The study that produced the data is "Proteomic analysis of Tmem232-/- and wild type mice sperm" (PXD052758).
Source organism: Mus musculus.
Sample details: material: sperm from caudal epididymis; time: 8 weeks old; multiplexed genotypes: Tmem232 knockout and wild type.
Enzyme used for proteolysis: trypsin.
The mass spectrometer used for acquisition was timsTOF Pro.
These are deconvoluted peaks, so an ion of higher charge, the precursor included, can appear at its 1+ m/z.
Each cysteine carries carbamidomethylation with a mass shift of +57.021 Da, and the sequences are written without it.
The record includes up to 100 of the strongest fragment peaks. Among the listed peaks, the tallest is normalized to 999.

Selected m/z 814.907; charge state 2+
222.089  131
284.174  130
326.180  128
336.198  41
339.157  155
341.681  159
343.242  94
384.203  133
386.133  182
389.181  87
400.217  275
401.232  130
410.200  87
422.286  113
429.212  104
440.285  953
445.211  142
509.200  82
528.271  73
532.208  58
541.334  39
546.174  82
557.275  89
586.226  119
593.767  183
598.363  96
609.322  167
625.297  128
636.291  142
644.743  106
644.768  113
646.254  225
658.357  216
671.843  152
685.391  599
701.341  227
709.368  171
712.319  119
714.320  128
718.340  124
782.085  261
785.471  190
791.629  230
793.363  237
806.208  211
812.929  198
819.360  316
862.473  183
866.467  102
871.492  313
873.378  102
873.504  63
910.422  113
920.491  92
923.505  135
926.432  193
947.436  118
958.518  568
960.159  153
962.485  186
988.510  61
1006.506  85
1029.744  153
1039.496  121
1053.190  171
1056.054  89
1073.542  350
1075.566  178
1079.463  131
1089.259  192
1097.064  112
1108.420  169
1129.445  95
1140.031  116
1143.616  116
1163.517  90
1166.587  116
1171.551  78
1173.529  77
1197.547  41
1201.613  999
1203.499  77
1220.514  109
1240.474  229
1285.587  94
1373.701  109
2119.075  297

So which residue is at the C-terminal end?
Lysine, i.e. K.

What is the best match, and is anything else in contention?
- GAEGLQDSSVSGTPPVK (near certain)

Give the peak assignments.
440.285 (y4), 541.334 (y5), 598.363 (y6), 685.391 (y7), 871.492 (y9), 958.518 (y10), 1073.542 (y11), 1201.613 (y12), 528.271 (y11-H2O++), 410.200 (b5-H2O), 926.432 (b10-H2O)

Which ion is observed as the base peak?
m/z 1201.613 is identified as y12, representing the last 12 residues (QDSSVSGTPPVK), charge 1+.

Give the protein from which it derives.
Protein FAM221B (Fam221b, Q8C627), residues 68 to 84.

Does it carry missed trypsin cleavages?
There are none.